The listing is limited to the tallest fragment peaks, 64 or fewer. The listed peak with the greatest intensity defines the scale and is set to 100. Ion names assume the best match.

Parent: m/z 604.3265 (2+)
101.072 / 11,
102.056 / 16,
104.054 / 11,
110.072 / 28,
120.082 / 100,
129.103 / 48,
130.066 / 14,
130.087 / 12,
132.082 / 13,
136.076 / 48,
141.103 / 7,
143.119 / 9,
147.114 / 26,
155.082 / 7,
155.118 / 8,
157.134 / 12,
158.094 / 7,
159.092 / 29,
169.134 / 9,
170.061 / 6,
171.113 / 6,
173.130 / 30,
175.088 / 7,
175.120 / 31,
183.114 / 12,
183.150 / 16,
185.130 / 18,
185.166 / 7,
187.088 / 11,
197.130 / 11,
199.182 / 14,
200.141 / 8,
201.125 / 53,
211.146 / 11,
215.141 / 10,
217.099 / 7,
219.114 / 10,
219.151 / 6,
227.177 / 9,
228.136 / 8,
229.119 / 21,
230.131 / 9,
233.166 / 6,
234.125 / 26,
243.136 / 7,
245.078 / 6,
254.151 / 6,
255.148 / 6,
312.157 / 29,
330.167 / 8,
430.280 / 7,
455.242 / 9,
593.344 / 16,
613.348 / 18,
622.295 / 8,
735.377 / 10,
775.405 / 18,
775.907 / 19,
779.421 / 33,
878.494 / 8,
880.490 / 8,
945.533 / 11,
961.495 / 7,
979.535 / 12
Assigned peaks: a2 201.125, immonium Y 136.076, y6 779.421, y1 175.120, immonium W 159.092, b3-H2O 312.157, b2 229.119, y5 593.344, y8 979.535, y7 878.494, b3 330.167, y4 430.280, y1-NH3 158.094
Peptide matches:
1. DLTVWYAALR, probability 90%
Formula: C57H86N14O15
Backbone bonds with an ion: 6 of 9
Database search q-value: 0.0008
Neutral mass: 1206.638 Da
Residues the ladder does not order: D1-L2, A7-L9

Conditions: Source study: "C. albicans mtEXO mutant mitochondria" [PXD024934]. organism=Candida albicans. The sample: material: isolated mitochondria; extract: FASP trypsin digest. The protease used was trypsin. How were the spectra acquired? On LTQ Orbitrap Elite, using HCD.